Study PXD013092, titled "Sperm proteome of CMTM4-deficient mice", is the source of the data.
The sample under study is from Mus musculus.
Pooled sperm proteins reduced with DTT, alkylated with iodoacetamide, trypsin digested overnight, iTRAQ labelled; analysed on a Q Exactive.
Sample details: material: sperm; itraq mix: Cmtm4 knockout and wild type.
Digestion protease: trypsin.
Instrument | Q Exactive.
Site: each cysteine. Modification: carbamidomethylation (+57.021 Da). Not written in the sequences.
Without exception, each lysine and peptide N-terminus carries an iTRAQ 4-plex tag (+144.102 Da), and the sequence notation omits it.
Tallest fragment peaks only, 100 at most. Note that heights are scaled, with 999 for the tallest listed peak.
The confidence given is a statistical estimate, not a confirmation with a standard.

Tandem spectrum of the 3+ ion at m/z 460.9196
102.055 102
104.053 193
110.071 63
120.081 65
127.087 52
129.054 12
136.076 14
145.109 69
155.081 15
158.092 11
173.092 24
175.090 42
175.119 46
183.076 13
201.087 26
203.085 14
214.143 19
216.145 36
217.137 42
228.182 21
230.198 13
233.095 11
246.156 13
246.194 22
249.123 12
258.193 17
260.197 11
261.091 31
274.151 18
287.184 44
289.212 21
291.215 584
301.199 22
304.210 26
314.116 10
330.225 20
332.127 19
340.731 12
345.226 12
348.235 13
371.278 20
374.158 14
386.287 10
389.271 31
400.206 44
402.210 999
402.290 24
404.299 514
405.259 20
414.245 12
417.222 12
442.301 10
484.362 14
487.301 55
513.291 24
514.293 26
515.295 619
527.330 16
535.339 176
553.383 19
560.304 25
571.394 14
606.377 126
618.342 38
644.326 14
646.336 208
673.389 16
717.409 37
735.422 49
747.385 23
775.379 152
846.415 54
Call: AADIMEAMLK (firm, 99%)
Mods: only the fixed ones
Chemical formula: C54[13C]6H105N13[15N]2O17S2
Explained intensity: 82%
Cleavages seen: 9 of 9
Observed mass: 1379.737 Da
Marked peaks:
  102.055 immonium E
  104.053 immonium M
  145.109 tag ion
  173.092 internal EA-CO
  175.090 internal AM-CO
  183.076 internal EA-H2O
  201.087 internal EA
  203.085 internal AM
  216.145 b1
  233.095 internal ME-CO
  261.091 internal ME
  287.184 b2
  291.215 y1
  314.116 internal MEA-H2O
  332.127 internal MEA
  386.287 y2-H2O
  402.210 b3
  404.299 y2
  487.301 a4
  515.295 b4
  535.339 y3
  606.377 y4
  618.342 a5
  646.336 b5
  717.409 y5-H2O
  735.422 y5
  747.385 a6
  775.379 b6
  846.415 b7